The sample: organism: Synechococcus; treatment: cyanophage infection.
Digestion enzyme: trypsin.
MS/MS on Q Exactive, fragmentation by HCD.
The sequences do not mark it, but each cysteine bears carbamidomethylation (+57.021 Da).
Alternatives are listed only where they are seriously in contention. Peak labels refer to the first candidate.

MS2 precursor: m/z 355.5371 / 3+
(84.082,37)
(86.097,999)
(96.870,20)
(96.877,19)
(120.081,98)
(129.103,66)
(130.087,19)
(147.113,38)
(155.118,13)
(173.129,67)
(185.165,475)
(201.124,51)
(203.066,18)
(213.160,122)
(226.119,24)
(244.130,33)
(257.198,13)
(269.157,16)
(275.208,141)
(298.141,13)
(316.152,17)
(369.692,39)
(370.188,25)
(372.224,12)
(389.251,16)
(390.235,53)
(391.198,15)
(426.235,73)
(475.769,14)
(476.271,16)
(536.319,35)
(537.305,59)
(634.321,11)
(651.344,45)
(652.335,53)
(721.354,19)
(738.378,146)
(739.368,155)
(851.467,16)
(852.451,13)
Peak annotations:
ion	m/z
y1+ +K	147.113
y2+ +K	275.208
y3+ +N[Deamidated]	390.235
y4+ +F	537.305
y4++	269.157
y5+ +D	652.335
y6+ +S	739.368
y6++	370.188
y7+ +L	852.451
b2+ +LV	213.160
y1-H2O+	129.103
y1-NH3+	130.087
y2-H2O+	257.198
y3-H2O+	372.224
y5-H2O+	634.321
y6-H2O+	721.354
a2+	185.165
internal-LS-CO	173.129
internal-LS	201.124
internal-SD	203.066
internal-N[Deamidated]K	244.130
internal-LSD-H2O	298.141
internal-LSD	316.152
internal-FN[Deamidated]K	391.198
immonium K-NH3	84.082
immonium L/I	86.097
immonium F	120.081
Putative peptide: LVLSDFN[Deamidated]KK
Assignment confidence: 98%
Mods: deamidation on N7
Formula: C49H81N11O15
Calculated mass: 1063.5914 Da
Error: -1.8 ppm
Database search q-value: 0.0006